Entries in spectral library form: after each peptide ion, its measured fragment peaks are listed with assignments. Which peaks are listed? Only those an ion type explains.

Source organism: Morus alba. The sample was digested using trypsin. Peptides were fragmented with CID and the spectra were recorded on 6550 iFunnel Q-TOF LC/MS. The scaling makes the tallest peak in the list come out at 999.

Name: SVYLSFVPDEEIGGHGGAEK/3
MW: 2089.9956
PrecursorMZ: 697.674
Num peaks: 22
70.063 345 immonium P
86.095 248 immonium L/I
136.077 342 immonium Y
147.112 193 y1
159.114 589 a2
186.088 123 internal-GGA
187.108 779 b2
276.153 97 y2
334.177 256 internal-SFV
350.169 886 b3
550.292 102 b5
648.298 999 y13++
691.994 190 parent-NH3+++
712.342 191 y8
771.367 136 y15++
814.889 396 y16++
825.407 158 y9
871.420 395 y17++
943.931 136 y18-H2O++
952.957 403 y18++
954.450 148 y10
1295.581 391 y13
How sure: 0.99

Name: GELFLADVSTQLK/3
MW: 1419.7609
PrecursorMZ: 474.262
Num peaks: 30
60.045 84 immonium S
72.080 999 immonium V
84.082 103 immonium K-NH3
86.096 350 immonium L/I
88.038 318 immonium D
120.080 270 immonium F
147.112 173 y1
159.075 293 a2
185.126 63 internal-LA
187.070 467 b2
187.105 53 internal-VS
189.086 65 internal-ST
215.101 65 internal-DV
233.163 218 internal-LF-CO
261.159 99 internal-LF
286.138 71 internal-ADV
300.153 241 b3
317.144 56 internal-STQ
374.244 76 internal-LFL
388.250 109 y3
447.220 104 b4
489.298 128 y4
542.298 61 b5-H2O
560.305 136 b5
576.337 671 y5
631.341 118 b6
675.392 50 y6
746.370 115 b7
790.425 129 y7
974.545 124 y9
How sure: 0.99

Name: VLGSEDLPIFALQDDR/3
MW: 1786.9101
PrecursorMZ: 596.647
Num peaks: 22
70.065 592 immonium P
86.096 715 immonium L/I
112.086 147 immonium R-NH3
120.081 999 immonium F
185.163 401 a2
213.158 627 b2
245.076 182 internal-ED
290.143 291 y2
359.186 163 y6++
389.129 210 internal-GSED
405.172 399 y3
533.232 828 y4
601.275 189 b6
646.313 415 y5
696.351 146 b7-H2O
714.377 356 b7
717.346 639 y6
793.407 204 b8-H2O
811.414 201 b8
864.424 459 y7
924.490 271 b9
1074.560 171 y9
How sure: 0.99

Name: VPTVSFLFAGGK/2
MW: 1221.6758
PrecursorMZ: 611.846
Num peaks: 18
70.065 394 immonium P
72.080 576 immonium V
86.097 578 immonium L/I
120.081 153 immonium F
129.102 863 y1-H2O
169.131 480 a2
197.131 229 b2
204.133 348 y2
261.155 246 y3
280.164 287 b3-H2O
332.190 149 y4
504.770 255 y10-H2O++
532.271 150 internal-PTVSF
562.311 999 y11++
744.417 174 b7
826.441 324 y8
1026.562 184 y10
1027.560 210 y10 M+1
How sure: 0.99

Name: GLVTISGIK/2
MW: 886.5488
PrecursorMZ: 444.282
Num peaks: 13
72.080 695 immonium V
86.096 882 immonium L/I
143.117 693 a2
147.110 159 y1
171.113 999 b2
201.123 388 internal-VT
270.183 159 b3
371.235 225 b4
404.252 245 y4
435.276 108 parent-H2O++
517.333 119 y5
618.383 573 y6
717.444 943 y7
How sure: 0.95

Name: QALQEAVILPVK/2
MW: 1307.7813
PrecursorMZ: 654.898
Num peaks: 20
70.062 196 immonium P
84.080 256 immonium K-NH3
86.095 961 immonium L/I
200.106 114 b2
213.158 147 internal-VI
258.106 421 internal-QE
313.187 354 b3
343.232 999 y3
424.219 239 b4-NH3
456.316 469 y4
570.285 127 b5
624.295 161 b6-NH3
645.894 779 parent-H2O++
646.391 865 parent-NH3++
668.459 466 y6
723.366 179 b7-NH3
836.446 206 b8-NH3
868.555 184 y8
996.606 282 y9
1109.703 129 y10
How sure: 0.99